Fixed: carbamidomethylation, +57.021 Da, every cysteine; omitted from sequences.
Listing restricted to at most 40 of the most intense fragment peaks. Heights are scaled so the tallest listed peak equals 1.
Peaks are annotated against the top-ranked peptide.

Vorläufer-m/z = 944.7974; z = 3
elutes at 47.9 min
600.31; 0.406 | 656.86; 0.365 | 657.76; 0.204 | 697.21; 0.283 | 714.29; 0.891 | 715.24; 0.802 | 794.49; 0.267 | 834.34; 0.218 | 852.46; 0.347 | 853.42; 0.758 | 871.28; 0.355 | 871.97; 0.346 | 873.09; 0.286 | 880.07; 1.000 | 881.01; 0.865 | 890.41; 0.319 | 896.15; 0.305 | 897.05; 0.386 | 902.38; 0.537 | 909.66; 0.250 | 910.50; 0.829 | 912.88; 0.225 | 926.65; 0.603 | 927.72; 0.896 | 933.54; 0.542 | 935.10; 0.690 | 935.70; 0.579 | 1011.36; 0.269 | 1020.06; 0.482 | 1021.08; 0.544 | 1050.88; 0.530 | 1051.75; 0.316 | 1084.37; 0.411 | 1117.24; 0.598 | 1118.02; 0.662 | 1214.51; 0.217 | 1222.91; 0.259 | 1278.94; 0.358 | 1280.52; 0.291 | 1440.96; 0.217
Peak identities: 600.31 -> y5 | 852.46 -> y7 +HN[Deamidated] | 1020.06 -> y17(2+) | 1084.37 -> y18(2+) +K | 1222.91 -> y20(2+) +NY | 853.42 -> y21(3+) +L | 794.49 -> b6 | 1440.96 -> b11 | 1117.24 -> b18(2+) | 697.21 -> y12(2+) or y6-18 | 896.15 -> y22(3+) or b22(3+) | 1011.36 -> y17-18(2+) or y17-17(2+)
Rank 1: FKLNYKPQEEYPDLSKHN[Deamidated]NHMAK
Probability correct: 0.70
Alternative assignments: FKLNYKPQEEYPDLSKHNN[Deamidated]HMAK (confidence 0.15)
Positional isomers that this scan does not fully resolve.
Source protein: Creatine kinase M-type (Ckm, P07310)
Organism: Mus musculus
Measured neutral mass: 2831.370 Da

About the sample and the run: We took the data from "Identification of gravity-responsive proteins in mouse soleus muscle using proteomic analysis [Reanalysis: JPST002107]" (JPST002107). The sample comes from Mus musculus. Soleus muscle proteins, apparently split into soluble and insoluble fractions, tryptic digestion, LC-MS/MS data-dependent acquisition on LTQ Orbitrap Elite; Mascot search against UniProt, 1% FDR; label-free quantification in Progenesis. Sample details: strain: C57BL/6J; material: soleus muscle; treatment: hypergravity. The proteins were cleaved with trypsin. The mass spectrometer was LTQ Orbitrap Elite. Fragment masses are of low resolution, good to about 0.5 m/z.